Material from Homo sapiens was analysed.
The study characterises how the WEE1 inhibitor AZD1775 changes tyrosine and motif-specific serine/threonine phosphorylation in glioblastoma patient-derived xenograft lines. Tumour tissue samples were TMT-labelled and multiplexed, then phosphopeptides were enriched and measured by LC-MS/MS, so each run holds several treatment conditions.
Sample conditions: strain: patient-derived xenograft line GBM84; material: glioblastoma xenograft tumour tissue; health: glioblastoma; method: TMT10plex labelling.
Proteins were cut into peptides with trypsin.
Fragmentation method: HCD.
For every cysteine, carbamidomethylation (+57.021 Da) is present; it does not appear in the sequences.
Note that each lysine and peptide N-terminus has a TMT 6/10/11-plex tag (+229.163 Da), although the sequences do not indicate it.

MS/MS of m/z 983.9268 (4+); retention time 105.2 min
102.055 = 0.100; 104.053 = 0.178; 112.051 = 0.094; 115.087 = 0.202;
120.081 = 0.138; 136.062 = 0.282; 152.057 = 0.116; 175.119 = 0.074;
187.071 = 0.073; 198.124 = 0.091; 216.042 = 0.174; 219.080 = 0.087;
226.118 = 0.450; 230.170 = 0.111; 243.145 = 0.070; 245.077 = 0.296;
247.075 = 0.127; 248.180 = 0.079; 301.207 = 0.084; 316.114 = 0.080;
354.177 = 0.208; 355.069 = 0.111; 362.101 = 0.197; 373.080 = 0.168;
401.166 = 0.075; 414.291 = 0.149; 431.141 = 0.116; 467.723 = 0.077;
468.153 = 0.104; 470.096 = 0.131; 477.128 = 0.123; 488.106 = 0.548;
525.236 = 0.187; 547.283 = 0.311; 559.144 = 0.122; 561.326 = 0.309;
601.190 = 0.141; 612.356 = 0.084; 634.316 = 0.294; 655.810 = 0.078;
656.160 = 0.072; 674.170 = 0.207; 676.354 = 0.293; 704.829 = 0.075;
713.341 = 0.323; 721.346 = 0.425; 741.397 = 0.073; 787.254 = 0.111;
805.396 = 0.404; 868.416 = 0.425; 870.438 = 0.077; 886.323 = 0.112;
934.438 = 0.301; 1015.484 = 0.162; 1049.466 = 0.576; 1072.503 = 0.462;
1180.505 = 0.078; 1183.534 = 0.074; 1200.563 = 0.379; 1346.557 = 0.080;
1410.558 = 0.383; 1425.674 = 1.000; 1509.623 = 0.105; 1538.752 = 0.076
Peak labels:
y(1) +R: 175.119
y(5): 547.283
y(6) +S: 634.316
y(7) +S: 721.346
y(8) +F: 868.416
y(9) +F: 1015.484
y(10) +G: 1072.503
y(11) +Q: 1200.563
y(13) +PQ: 1425.674
y(13) 2+: 713.341
y(14) +I: 1538.752
b(1) +A: 301.207
b(2) +L: 414.291
b(3) +M(+15.99): 561.326
b(4) +D: 676.354
b(5) +E: 805.396
b(6) +E: 934.438
b(7) +D: 1049.466
b(8) +M: 1180.505
b(10) +DD: 1410.558
b(11) +V: 1509.623
y(11)-NH3: 1183.534
y(12)-H2O 2+: 655.810
y(13)-NH3 2+: 704.829
b(4)-CH4SO: 612.356
b(5)-CH4SO: 741.397
b(6)-CH4SO: 870.438
b(10)-CH4SO: 1346.557
internal-DA: 187.071
internal-PQ-CO: 198.124
internal-DM-CO: 219.080
internal-PQ: 226.118
internal-DE: 245.077
internal-DM: 247.075
internal-ADE: 316.114
internal-PQQ: 354.177
internal-EY(+79.97)-H2O: 355.069
internal-DMD: 362.101
internal-EY(+79.97): 373.080
internal-VDAD: 401.166
internal-DADE: 431.141
internal-DEY(+79.97)-H2O: 470.096
internal-DMDD: 477.128
internal-DEY(+79.97): 488.106
internal-ADEY(+79.97): 559.144
internal-DEY(+79.97)L: 601.190
imm E: 102.055
imm M: 104.053
imm F: 120.081
imm Y(ph): 216.042
cleaved tag: 230.170
Peptide: ALM(+15.99)DEEDMDDVVDADEY(+79.97)LIPQQGFFSSPSTSR (confident)
Modifications: oxidation on M3 and phosphorylation on Y17; Explained intensity: 87%; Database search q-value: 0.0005; Taxon: Homo sapiens; Neutral mass: 3931.678 Da; Order not fixed by the main ion series: V12-L18, P20-Q21, P28-S31